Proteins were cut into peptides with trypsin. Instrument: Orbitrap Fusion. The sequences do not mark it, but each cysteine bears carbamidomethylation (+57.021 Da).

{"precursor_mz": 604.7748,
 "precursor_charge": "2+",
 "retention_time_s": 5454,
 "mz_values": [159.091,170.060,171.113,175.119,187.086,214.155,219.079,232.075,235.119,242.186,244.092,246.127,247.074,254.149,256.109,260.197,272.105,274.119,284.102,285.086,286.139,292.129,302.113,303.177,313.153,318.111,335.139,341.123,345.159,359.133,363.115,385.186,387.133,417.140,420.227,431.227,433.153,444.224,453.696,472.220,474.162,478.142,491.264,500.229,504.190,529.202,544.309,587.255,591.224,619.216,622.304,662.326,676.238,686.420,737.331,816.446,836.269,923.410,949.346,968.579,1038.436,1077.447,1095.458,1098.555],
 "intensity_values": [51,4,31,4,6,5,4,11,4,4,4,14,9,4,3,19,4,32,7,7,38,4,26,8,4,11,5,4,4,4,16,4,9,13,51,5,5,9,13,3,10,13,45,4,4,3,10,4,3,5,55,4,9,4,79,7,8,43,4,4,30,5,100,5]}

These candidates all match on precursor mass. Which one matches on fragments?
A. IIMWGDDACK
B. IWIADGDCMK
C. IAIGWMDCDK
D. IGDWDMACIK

D.

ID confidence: 99%
Ions assigned: 159.09: Imm-W, 171.11: b2, 219.08: internal DM-CO, 232.08: internal AC, 242.19: y2-H2O, 247.07: internal DM, 260.20: y2, 274.12: internal DW-CO, 286.14: b3, 302.11: internal DW, 318.11: internal DMA, 345.16: internal ACI, 359.13: internal GDW, 363.12: internal MAC, 417.14: internal DWD, 420.23: y3, 433.15: internal WDM, 444.22: a4, 453.70: y7-NH3++, 472.22: b4, 474.16: internal GDWD, 478.14: internal DMAC, 491.26: y4, 504.19: internal WDMA, 622.30: y5, 737.33: y6, 923.41: y7, 949.35: b8, 1038.44: y8, 1077.45: y9-H2O, 1095.46: y9